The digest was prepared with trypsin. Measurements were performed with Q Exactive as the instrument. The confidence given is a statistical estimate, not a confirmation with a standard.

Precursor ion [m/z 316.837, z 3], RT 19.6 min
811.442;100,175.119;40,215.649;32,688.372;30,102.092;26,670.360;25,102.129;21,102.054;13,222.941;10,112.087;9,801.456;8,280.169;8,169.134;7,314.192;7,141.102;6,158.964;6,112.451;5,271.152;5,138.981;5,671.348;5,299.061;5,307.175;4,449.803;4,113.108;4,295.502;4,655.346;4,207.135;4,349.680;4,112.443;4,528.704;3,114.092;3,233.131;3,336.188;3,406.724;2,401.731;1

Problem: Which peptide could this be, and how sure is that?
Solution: {"M(ox)IEEVRR": 0.99}

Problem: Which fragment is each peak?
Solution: y1 175.12 | y3(2+) 215.65 | y5 688.37 | y5-18 670.36 | immonium E 102.05 | immonium R-17 112.09 | y6 801.46 | y4(2+) 280.17 | y2-17 314.19 | y5-17 671.35 | precursor-64(3+) 295.50 | y3-17(2+) 207.14 | a2 233.13

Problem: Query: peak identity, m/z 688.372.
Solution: m/z 688.372 is assigned as y5, that is, the last 5 residues (EEVRR), charge 1+.